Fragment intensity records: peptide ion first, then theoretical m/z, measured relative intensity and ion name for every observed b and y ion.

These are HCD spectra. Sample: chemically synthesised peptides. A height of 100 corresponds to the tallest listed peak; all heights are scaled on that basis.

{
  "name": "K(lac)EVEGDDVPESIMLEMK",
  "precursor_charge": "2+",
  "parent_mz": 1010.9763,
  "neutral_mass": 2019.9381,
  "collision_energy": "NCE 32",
  "peak_mz": [1077.53, 330.17, 429.23, 651.32, 558.28, 1463.68, 1691.79, 944.42, 147.11, 845.35, 1291.63, 278.15, 520.28, 1176.60, 980.48, 1592.72, 730.33, 851.44, 407.20, 764.40, 615.30, 1406.65, 846.40, 872.40, 1614.76, 937.92, 796.86, 1743.80, 1820.83, 1170.52, 646.32],
  "abundance": [100, 78, 63, 23, 21, 21, 21, 20, 18, 17, 16, 14, 13, 10, 10, 10, 9, 7, 7, 6, 5, 5, 4, 3, 3, 2, 2, 1, 1, 1, 1],
  "annotation": ["y9+", "b2+", "b3+", "y5+", "b4+", "y13+", "y15+", "b8+", "y1+", "b7+", "y11+", "y2+", "y4+", "y10+", "y8+", "y14+", "b6+", "y7+", "y3+", "y6+", "b5+", "y12+", "y15++", "b15++", "b14+", "b16++", "y14++", "b15+", "y16+", "b10+", "y11++"]
}

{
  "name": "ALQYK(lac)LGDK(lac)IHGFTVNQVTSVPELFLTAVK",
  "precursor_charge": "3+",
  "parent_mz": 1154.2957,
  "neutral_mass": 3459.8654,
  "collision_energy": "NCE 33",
  "peak_mz": [1017.60, 313.19, 1304.75, 676.37, 418.27, 185.13, 1203.70, 1403.81, 531.35, 476.25, 678.42, 791.50, 1116.67, 789.45, 1393.26, 1336.72, 317.22, 147.11, 1645.92, 1615.85, 246.18, 1161.61, 1411.76, 1468.78, 920.55, 509.30, 1493.32, 1029.54, 961.50, 1815.96, 965.51, 1465.77, 1846.03, 1531.87, 1930.01],
  "abundance": [100, 42, 39, 18, 17, 17, 14, 13, 13, 11, 11, 9, 7, 7, 7, 5, 5, 5, 5, 4, 4, 3, 3, 3, 3, 3, 3, 2, 2, 2, 2, 2, 2, 2, 2],
  "annotation": ["y9+", "b3+", "y12+", "b5+", "y4+", "b2+", "y11+", "y13+", "y5+", "b4+", "y6+", "y7+", "y10+", "b6+", "y25++", "y24++", "y3+", "y1+", "y15+", "b13+", "y2+", "b9+", "b11+", "b12+", "y8+", "y9++", "y26++", "b17++", "b8+", "b15+", "b16++", "b25++", "y17+", "y14+", "b16+"]
}

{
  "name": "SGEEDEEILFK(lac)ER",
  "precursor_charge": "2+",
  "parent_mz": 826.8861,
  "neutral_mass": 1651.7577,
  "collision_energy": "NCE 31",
  "peak_mz": [764.43, 651.35, 877.51, 175.12, 1006.56, 274.10, 504.28, 145.06, 1250.63, 1135.60, 304.16, 403.15, 518.17, 776.26, 647.22, 1379.67, 783.37, 754.86, 889.34, 1002.43, 1508.71, 1149.49, 675.31],
  "abundance": [100, 75, 53, 49, 44, 42, 41, 35, 33, 26, 21, 14, 11, 11, 11, 9, 9, 8, 3, 2, 1, 1, 1],
  "annotation": ["y5+", "y4+", "y6+", "y1+", "y7+", "b3+", "y3+", "b2+", "y9+", "y8+", "y2+", "b4+", "b5+", "b7+", "b6+", "y10+", "y12++", "y11++", "b8+", "b9+", "y11+", "b10+", "b11++"]
}

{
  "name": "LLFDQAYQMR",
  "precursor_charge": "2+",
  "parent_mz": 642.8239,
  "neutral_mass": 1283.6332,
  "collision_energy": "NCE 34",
  "peak_mz": [1058.47, 911.40, 796.38, 175.12, 668.32, 597.28, 227.18, 1171.56, 434.22, 306.16, 851.43, 489.27],
  "abundance": [100, 68, 54, 44, 39, 33, 33, 12, 12, 10, 2, 2],
  "annotation": ["y8+", "y7+", "y6+", "y1+", "y5+", "y4+", "b2+", "y9+", "y3+", "y2+", "b7+", "b4+"]
}

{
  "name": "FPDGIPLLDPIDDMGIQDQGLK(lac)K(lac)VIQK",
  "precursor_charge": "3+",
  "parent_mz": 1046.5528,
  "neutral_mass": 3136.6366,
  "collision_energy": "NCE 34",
  "peak_mz": [388.26, 687.44, 968.51, 530.26, 487.32, 275.17, 1057.66, 417.18, 147.11, 887.56, 980.51, 740.40],
  "abundance": [100, 89, 84, 81, 79, 70, 64, 64, 60, 59, 54, 33],
  "annotation": ["y3+", "y5+", "b9+", "b5+", "y4+", "y2+", "y8+", "b4+", "y1+", "y6+", "y16++", "b7+"]
}

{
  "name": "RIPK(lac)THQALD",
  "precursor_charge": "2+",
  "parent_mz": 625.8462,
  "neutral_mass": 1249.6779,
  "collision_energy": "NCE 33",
  "peak_mz": [467.27, 502.79, 805.47, 403.24, 559.33, 668.41, 270.19, 567.36, 981.50, 933.53, 247.13, 583.28, 446.22, 1004.56, 684.33, 318.17, 334.71, 1094.58],
  "abundance": [100, 93, 32, 22, 16, 10, 7, 6, 4, 4, 4, 3, 2, 2, 1, 1, 1, 1],
  "annotation": ["b7++", "b8++", "b6+", "b6++", "b9++", "b5+", "b2+", "b4+", "y8+", "b7+", "y2+", "y5+", "y4+", "b8+", "y6+", "y3+", "b5++", "y9+"]
}